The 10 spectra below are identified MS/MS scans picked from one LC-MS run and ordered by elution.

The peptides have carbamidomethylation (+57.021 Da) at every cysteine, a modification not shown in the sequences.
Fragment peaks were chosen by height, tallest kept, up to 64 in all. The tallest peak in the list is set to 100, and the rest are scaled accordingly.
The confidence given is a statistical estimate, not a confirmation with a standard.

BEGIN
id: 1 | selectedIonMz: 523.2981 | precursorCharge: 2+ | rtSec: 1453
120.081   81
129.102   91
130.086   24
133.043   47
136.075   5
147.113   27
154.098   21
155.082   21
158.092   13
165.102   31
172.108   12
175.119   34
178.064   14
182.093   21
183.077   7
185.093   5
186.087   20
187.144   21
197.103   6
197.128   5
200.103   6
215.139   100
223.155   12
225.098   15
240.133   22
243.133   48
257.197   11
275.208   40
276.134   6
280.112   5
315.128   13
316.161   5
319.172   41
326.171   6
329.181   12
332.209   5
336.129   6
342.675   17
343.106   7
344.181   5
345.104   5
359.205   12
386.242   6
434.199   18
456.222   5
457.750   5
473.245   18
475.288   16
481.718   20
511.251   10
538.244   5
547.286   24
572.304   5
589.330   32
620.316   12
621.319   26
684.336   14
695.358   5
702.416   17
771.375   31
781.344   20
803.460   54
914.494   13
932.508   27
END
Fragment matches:
- y1 +K, 147.113
- y2 +K, 275.208
- y4 +AE, 475.288
- y5 +N, 589.330
- y6 +L, 702.416
- y7 +T, 803.460
- y8 +E, 932.508
- b2 +IE, 243.133
- b3 +T, 344.181
- y1-H2O, 129.102
- y1-NH3, 130.086
- y2-H2O, 257.197
- y3-H2O, 386.242
- y5-NH3, 572.304
- y8-H2O, 914.494
- y8-H2O++, 457.750
- b3-H2O, 326.171
- a2, 215.139
- internal NAE, 315.128
- internal TLN, 329.181
Proposed peptides:
#1 IETLNAEKK	high
Modified residues: none | Bond coverage: 7 of 8 | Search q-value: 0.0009

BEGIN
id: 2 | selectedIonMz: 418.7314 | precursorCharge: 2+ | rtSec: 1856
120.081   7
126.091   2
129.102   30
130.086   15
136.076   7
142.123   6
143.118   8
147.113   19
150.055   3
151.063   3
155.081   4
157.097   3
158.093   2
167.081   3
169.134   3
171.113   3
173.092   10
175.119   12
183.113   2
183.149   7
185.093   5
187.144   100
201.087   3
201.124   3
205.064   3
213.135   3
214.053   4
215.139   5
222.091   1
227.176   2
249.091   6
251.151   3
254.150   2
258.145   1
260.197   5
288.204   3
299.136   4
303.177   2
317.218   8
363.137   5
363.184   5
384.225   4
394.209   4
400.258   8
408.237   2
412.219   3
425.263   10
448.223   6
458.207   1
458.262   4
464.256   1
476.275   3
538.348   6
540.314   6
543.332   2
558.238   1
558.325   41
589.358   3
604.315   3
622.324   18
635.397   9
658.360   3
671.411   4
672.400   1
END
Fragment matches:
- y1 +K, 147.113
- y2 +L, 260.197
- y3 +G, 317.218
- y4 +M[+15.9949], 464.256
- y6 +GT, 622.324
- b2 +TL, 215.139
- y1-H2O, 129.102
- y1-NH3, 130.086
- y4-CH4SO, 400.258
- y6-CH4SO, 558.325
- y6-H2O, 604.315
- y7-CH4SO, 671.411
- b3-H2O, 254.150
- a2, 187.144
Proposed peptides:
#1 TLGTM[+15.9949]GLK	high
Modified residues: oxidation on M5 | Bond coverage: 5 of 7 | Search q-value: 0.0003

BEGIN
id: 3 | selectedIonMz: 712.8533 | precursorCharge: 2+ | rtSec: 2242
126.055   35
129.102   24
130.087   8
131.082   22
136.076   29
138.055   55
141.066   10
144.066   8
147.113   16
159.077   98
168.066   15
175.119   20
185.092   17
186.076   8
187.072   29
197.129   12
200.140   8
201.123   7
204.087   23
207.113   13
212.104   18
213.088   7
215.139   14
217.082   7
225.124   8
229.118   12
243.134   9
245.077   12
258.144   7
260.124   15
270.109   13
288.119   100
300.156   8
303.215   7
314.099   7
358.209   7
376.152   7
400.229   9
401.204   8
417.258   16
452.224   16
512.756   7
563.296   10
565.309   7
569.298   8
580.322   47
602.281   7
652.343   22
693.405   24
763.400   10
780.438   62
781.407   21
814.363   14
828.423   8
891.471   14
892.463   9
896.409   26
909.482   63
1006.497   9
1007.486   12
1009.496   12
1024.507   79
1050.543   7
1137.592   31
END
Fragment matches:
- y1 +K, 147.113
- y2 +R, 303.215
- y3 +N, 417.258
- y4 +Y, 580.322
- y5 +I, 693.405
- y6 +S, 780.438
- y7 +E, 909.482
- y8 +D, 1024.507
- y8++, 512.756
- y9 +L, 1137.592
- y9++, 569.298
- b2 +TG, 159.077
- b3 +E, 288.119
- b4 +L, 401.204
- y1-H2O, 129.102
- y1-NH3, 130.087
- y3-NH3, 400.229
- y4-NH3, 563.296
- y7-H2O, 891.471
- y8-H2O, 1006.497
- y8-NH3, 1007.486
- b2-H2O, 141.066
- b3-H2O, 270.109
- a2, 131.082
- a3, 260.124
- internal GE, 187.072
- internal SI, 201.123
- internal EL-CO, 215.139
- internal ES, 217.082
- internal EL-H2O, 225.124
- internal LD, 229.118
- internal EL, 243.134
- internal DE, 245.077
- internal GEL, 300.156
- imm Y, 136.076
Proposed peptides:
#1 TGELDESIYNRK	high
Modified residues: none | Bond coverage: 10 of 11 | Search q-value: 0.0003

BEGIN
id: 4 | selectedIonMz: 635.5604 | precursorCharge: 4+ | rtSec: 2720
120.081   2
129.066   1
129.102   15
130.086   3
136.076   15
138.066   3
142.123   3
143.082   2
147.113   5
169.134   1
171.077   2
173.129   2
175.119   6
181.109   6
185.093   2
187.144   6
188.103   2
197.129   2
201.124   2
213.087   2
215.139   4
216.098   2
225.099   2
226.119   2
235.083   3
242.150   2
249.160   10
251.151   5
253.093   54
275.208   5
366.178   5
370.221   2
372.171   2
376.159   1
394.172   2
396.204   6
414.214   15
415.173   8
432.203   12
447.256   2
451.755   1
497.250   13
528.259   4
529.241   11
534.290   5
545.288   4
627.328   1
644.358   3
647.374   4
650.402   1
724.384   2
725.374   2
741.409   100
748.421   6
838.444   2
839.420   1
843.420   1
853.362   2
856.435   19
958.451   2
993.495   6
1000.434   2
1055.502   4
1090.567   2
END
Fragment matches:
- y1 +K, 147.113
- y2 +K, 275.208
- y4 +GD, 447.256
- y5 +S, 534.290
- y6 +L, 647.374
- y7 +T, 748.421
- y10 +DNL, 1090.567
- y13++ +VEM, 725.374
- b2 +IT, 215.139
- y1-H2O, 129.102
- y1-NH3, 130.086
- b2-H2O, 197.129
- a2, 187.144
Proposed peptides:
#1 ITENKDGTGSSVEMDNLTLSGDKK	fairly high
Modified residues: none | Bond coverage: 9 of 23 | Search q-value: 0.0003

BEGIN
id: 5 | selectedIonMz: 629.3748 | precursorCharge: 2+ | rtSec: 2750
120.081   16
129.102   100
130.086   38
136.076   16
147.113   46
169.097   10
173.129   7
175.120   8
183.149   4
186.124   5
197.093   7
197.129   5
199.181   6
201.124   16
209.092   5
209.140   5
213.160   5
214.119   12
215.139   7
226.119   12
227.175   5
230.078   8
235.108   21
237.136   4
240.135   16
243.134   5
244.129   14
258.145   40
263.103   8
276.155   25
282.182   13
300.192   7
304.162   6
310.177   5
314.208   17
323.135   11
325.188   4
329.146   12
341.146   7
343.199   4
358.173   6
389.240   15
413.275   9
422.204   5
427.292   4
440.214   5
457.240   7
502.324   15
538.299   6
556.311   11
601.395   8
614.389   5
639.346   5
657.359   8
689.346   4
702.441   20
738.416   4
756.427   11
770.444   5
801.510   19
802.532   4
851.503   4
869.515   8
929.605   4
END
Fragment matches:
- y1 +K, 147.113
- y2 +E, 276.155
- y3 +I, 389.240
- y4 +L, 502.324
- y5 +V, 601.395
- y6 +T, 702.441
- y7 +V, 801.510
- y8 +K, 929.605
- b2 +VN, 214.119
- b3 +D, 329.146
- b4 +K, 457.240
- b5 +V, 556.311
- b6 +T, 657.359
- b7 +V, 756.427
- b8 +L, 869.515
- y1-H2O, 129.102
- y1-NH3, 130.086
- y2-H2O, 258.145
- b2-NH3, 197.093
- b4-NH3, 440.214
- b5-H2O, 538.299
- b6-H2O, 639.346
- b7-H2O, 738.416
- b8-H2O, 851.503
- a2, 186.124
- internal VT-CO, 173.129
- internal LI-CO, 199.181
- internal VT, 201.124
- internal VL, 213.160
- internal IE-CO, 215.139
- internal LI, 227.175
- internal ND, 230.078
- internal IE, 243.134
- internal DK, 244.129
- internal VTV-H2O, 282.182
- internal VTV, 300.192
- internal TVL, 314.208
- internal DKV, 343.199
- internal NDK, 358.173
- internal VTVL, 413.275
- internal TVLI, 427.292
Proposed peptides:
#1 VNDKVTVLIEK	high
Modified residues: none | Bond coverage: 9 of 10 | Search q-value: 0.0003

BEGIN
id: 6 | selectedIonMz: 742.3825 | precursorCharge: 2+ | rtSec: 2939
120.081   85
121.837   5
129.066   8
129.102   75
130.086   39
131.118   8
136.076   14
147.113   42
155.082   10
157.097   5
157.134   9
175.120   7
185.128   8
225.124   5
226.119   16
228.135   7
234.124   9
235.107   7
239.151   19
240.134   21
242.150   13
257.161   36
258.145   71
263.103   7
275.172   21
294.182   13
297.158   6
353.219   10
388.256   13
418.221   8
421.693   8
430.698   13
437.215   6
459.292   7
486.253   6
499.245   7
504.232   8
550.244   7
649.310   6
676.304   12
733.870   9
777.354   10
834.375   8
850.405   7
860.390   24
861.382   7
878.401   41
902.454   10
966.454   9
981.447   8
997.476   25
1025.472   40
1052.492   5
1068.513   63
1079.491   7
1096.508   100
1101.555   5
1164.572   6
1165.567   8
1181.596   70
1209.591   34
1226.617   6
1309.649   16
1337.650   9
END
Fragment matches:
- y1 +K, 147.113
- y2 +Q, 275.172
- y3 +L, 388.256
- y4 +A, 459.292
- b3 +NFR, 418.221
- b5 +EE, 676.304
- b6 +T, 777.354
- b7 +T, 878.401
- b8 +F, 1025.472
- b9 +A, 1096.508
- b10 +L, 1209.591
- b11 +Q, 1337.650
- y1-H2O, 129.102
- y1-NH3, 130.086
- y2-H2O, 257.161
- y2-NH3, 258.145
- b7-H2O, 860.390
- b7-NH3, 861.382
- b7-H2O++, 430.698
- b8-H2O++, 504.232
- a2, 234.124
- a7, 850.405
- a8, 997.476
- a9, 1068.513
- a10, 1181.596
- a11, 1309.649
- prec-NH3++, 733.870
- internal AL-CO, 157.134
- internal AL, 185.128
- internal LQ, 242.150
- imm F, 120.081
Proposed peptides:
#1 NFREETTFALQK	high
Modified residues: none | Bond coverage: 8 of 11 | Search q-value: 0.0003

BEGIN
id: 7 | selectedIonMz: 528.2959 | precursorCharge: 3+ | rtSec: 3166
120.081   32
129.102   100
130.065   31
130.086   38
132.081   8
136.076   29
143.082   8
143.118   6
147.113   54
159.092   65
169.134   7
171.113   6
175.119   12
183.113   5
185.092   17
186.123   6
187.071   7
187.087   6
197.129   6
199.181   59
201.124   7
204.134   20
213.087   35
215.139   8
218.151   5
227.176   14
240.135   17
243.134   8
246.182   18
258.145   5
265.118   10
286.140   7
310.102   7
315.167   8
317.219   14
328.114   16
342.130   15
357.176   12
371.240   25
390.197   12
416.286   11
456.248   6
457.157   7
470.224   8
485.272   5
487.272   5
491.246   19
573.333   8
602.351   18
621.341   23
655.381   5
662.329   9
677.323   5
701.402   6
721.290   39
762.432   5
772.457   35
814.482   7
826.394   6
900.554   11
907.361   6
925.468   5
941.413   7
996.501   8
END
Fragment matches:
- y1 +K, 147.113
- y2 +V, 246.182
- y3 +A, 317.219
- y4 +V, 416.286
- y6 +GE, 602.351
- y8 +GI, 772.457
- y9 +K, 900.554
- y12++ +PDE, 621.341
- b2 +IL, 227.176
- y1-H2O, 129.102
- y1-NH3, 130.086
- a2, 199.181
- internal GEV, 286.140
- internal EKG, 315.167
- internal DPD, 328.114
- internal PDE, 342.130
- internal GIGE, 357.176
- internal DPDE, 457.157
- internal PDEK, 470.224
Proposed peptides:
#1 ILDPDEKGIGEVAVK	high
Modified residues: none | Bond coverage: 9 of 14 | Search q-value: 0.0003
Probable second peptide in the scan: NDRGYDWWTGEGK (3+, m/z 528.57): y2 204.134, y4 390.197, y5 491.246, y6 677.323, b6 721.290

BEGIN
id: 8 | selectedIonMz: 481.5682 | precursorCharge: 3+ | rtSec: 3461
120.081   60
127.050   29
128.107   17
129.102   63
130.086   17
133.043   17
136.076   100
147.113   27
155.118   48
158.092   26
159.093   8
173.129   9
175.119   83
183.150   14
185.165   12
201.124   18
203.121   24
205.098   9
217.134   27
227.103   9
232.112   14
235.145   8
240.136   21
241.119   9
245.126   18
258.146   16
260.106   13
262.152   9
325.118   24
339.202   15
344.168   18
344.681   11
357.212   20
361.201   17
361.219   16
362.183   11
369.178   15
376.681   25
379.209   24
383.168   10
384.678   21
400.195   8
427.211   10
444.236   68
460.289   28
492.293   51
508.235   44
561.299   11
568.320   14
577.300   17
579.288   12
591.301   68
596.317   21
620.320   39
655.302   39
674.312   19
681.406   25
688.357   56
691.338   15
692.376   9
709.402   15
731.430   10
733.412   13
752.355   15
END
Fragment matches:
- y1 +R, 175.119
- y2 +W, 361.201
- y3 +M[+15.9949], 508.235
- y4 +F, 655.302
- y5 +P, 752.355
- y5++, 376.681
- b2 +KE, 258.146
- b3 +V, 357.212
- b5 +YG, 577.300
- b6 +N, 691.338
- y1-NH3, 158.092
- y2-NH3, 344.168
- y3-CH4SO, 444.236
- y4-CH4SO, 591.301
- y5-CH4SO, 688.357
- y5-CH4SO++, 344.681
- b2-H2O, 240.136
- b2-NH3, 241.119
- b3-H2O, 339.202
- b6-NH3, 674.312
- imm F, 120.081
- imm Y, 136.076
- imm W, 159.093
Proposed peptides:
#1 KEVYGNPFM[+15.9949]WR	high
Modified residues: oxidation on M9 | Bond coverage: 8 of 10 | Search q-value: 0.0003

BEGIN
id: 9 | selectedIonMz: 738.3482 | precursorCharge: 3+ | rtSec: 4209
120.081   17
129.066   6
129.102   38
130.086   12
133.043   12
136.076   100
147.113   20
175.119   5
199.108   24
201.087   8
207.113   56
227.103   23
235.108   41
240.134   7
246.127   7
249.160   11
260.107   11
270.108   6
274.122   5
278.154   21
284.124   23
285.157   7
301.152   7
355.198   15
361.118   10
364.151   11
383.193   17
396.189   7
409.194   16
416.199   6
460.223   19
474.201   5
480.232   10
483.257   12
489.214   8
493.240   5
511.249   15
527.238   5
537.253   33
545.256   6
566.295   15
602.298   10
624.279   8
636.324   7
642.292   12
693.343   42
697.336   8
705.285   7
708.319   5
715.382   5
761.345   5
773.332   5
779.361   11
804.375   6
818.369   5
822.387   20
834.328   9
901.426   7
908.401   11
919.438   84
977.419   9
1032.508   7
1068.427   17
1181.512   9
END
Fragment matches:
- y1 +K, 147.113
- y2 +M, 278.154
- y3 +M, 409.194
- y4 +A, 480.232
- y5 +G, 537.253
- y6 +V, 636.324
- y7 +G, 693.343
- y8 +E, 822.387
- y9 +P, 919.438
- y9++, 460.223
- b2 +YA, 235.108
- b3 +E, 364.151
- b6 +SEK, 708.319
- b7 +A, 779.361
- b8 +E, 908.401
- b9 +C, 1068.427
- b10 +L, 1181.512
- y1-H2O, 129.102
- y1-NH3, 130.086
- y8-H2O, 804.375
- y9-H2O, 901.426
- b7-H2O, 761.345
- a2, 207.113
- internal GA, 129.066
- internal PE-CO, 199.108
- internal AE, 201.087
- internal PE, 227.103
- internal CL-CO, 246.127
- internal GAM, 260.107
- internal CL, 274.122
- internal PEG, 284.124
- internal GVGA, 285.157
- internal AEC, 361.118
- internal PEGV, 383.193
- internal AECL, 474.201
- internal KAEC, 489.214
- internal PEGVGA, 511.249
- imm C(cam), 133.043
- imm Y, 136.076
Proposed peptides:
#1 YAESEKAECLLPEGVGAMMK	high
Modified residues: only the fixed ones | Bond coverage: 16 of 19 | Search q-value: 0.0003

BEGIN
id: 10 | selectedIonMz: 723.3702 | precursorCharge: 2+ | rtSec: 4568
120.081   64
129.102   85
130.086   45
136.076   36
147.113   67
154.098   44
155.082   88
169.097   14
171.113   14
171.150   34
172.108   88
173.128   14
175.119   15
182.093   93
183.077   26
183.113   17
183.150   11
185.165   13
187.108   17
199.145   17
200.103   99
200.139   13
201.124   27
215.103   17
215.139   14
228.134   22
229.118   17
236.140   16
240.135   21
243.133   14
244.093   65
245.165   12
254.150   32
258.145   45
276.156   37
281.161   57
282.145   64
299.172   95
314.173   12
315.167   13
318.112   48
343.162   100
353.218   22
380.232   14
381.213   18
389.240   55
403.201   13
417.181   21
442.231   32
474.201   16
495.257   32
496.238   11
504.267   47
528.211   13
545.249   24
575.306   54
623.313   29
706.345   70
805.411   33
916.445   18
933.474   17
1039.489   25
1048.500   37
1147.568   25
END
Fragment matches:
- y1 +K, 147.113
- y2 +E, 276.156
- y3 +L, 389.240
- y4 +D, 504.267
- y5 +A, 575.306
- y6 +M, 706.345
- y7 +V, 805.411
- y8 +Q, 933.474
- y9 +D, 1048.500
- y10 +V, 1147.568
- b2 +QA, 200.103
- b3 +V, 299.172
- y1-H2O, 129.102
- y1-NH3, 130.086
- y2-H2O, 258.145
- y8-NH3, 916.445
- b2-H2O, 182.093
- b2-NH3, 183.077
- b3-H2O, 281.161
- b3-NH3, 282.145
- b4-H2O, 380.232
- b4-NH3, 381.213
- b5-H2O, 495.257
- b5-NH3, 496.238
- b6-H2O, 623.313
- b10-H2O, 1039.489
- a2, 172.108
- internal AV, 171.113
- internal VV-CO, 171.150
- internal VD-CO, 187.108
- internal VV, 199.145
- internal QV-CO, 200.139
- internal DL-CO, 201.124
- internal VD, 215.103
- internal LE-CO, 215.139
- internal QV, 228.134
- internal DL, 229.118
- internal LE, 243.133
- internal DQ, 244.093
- internal VVD, 314.173
- internal MAD, 318.112
- internal VDQ, 343.162
- internal VMAD, 417.181
- internal VVDQ, 442.231
- internal DQVM, 474.201
Proposed peptides:
#1 QAVVDQVMADLEK	high
Modified residues: none | Bond coverage: 11 of 12 | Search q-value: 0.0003

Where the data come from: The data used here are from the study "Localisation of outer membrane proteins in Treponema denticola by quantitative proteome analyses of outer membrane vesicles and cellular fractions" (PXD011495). The sample was prepared from Treponema denticola ATCC 35405. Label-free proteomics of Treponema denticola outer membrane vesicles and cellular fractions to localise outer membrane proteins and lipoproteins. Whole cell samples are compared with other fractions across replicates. Conditions of this sample: strain: ATCC 35405. The proteins were cleaved with trypsin. Tandem mass spectra were obtained on Q Exactive by means of HCD fragmentation.